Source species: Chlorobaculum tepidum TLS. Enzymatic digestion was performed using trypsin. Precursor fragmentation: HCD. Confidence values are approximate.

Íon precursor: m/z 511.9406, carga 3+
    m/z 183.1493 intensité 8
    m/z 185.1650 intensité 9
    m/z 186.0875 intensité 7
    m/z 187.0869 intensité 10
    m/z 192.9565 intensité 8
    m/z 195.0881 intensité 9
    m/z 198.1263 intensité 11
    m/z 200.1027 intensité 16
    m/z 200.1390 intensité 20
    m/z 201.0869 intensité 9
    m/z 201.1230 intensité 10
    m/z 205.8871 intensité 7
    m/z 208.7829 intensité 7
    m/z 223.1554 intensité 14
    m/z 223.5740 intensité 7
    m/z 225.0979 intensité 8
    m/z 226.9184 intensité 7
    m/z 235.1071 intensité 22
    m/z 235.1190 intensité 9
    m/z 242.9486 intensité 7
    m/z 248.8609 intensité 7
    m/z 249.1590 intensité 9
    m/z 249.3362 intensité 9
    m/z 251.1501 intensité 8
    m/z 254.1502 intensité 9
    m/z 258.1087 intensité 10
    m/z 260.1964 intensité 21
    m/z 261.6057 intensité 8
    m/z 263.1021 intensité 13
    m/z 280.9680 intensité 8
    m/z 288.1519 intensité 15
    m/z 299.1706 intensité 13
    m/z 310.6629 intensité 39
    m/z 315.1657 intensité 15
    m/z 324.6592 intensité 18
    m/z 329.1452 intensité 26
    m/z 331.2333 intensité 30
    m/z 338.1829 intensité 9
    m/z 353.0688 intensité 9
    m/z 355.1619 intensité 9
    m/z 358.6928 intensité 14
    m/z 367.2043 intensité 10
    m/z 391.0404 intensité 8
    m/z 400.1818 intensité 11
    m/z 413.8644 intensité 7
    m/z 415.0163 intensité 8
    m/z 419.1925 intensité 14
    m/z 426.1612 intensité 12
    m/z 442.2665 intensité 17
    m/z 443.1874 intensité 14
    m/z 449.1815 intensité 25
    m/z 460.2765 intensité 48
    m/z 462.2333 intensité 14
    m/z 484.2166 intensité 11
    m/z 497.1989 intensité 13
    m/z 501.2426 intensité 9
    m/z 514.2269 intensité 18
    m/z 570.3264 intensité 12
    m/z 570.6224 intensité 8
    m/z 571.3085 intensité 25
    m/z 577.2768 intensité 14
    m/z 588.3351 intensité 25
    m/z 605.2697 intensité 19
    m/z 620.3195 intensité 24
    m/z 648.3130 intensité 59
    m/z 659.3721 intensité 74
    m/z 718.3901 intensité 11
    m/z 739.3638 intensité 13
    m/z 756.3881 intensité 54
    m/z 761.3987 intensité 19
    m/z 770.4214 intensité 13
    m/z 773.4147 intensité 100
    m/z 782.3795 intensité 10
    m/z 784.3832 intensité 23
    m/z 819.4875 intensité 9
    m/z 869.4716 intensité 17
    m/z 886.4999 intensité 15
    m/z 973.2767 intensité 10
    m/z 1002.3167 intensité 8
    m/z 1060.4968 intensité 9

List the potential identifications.
1. AKDFWLNAQEAIK (99%)

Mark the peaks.
186.0875 internal NA, 200.1027 internal AQ, 200.1390 b2, 201.0869 internal EA, 235.1071 internal DF-CO, 258.1087 internal QE, 260.1964 y2, 263.1021 internal DF, 299.1706 internal LNA, 315.1657 b3, 324.6592 b5 2+, 329.1452 internal AQE, 331.2333 y3, 400.1818 internal AQEA, 442.2665 y4-H2O, 443.1874 internal NAQE, 449.1815 internal DFW, 460.2765 y4, 462.2333 b4, 570.3264 y5-H2O, 571.3085 y5-NH3, 577.2768 internal KDFW, 588.3351 y5, 620.3195 a5, 648.3130 b5, 659.3721 y6, 756.3881 y7-NH3, 761.3987 b6, 773.4147 y7, 869.4716 y8-NH3, 886.4999 y8

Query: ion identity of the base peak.
That's y7 at m/z 773.4147, in other words the last 7 residues (NAQEAIK), charge 1+.

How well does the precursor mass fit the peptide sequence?
We calculate m/z 511.9402, so the error is +0.8 ppm.